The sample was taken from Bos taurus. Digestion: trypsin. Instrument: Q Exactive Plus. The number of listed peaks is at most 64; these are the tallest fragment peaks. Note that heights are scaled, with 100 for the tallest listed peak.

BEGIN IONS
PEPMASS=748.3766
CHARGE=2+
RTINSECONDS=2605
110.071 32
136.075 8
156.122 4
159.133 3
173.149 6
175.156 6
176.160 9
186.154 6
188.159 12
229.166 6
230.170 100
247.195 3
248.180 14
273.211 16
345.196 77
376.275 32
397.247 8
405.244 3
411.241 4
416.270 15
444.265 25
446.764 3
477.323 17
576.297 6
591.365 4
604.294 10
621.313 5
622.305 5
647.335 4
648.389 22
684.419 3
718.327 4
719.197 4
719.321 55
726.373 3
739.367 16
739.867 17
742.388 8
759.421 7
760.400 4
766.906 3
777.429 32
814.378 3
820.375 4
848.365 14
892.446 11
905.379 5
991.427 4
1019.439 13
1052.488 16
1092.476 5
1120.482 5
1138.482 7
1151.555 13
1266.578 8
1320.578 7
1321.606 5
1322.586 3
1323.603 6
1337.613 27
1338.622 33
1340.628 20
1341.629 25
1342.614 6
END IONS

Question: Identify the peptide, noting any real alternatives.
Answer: [+229.1629]-DVC[+57.0215]DEGNTK[+229.1629]
Confidence in the match: 99%

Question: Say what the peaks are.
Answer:
m/z 230.17: intact tag
m/z 345.20: b1
m/z 719.32: b4
m/z 777.43: y5
m/z 376.28: y1
m/z 444.27: b2
m/z 648.39: y4
m/z 739.87: precursor-NH3++
m/z 477.32: y2
m/z 739.37: precursor-H2O++
m/z 1052.49: y7
m/z 416.27: a2
m/z 848.37: b5
m/z 1151.56: y8
m/z 604.29: b3
m/z 759.42: y5-H2O
m/z 576.30: a3
m/z 905.38: b6
m/z 1120.48: b8
m/z 1092.48: a8
m/z 591.37: y3
m/z 760.40: y5-NH3
m/z 820.38: a5

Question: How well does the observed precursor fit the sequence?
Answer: m/z (calc) = 748.3768; error = -0.2 ppm.

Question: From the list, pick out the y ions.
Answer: y1, y2, y3, y4, y5, y7 and y8.

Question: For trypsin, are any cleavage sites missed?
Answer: No.

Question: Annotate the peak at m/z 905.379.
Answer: The annotation at m/z 905.379 is b6, which stands for the first 6 residues (DVCDEG), charge 1+.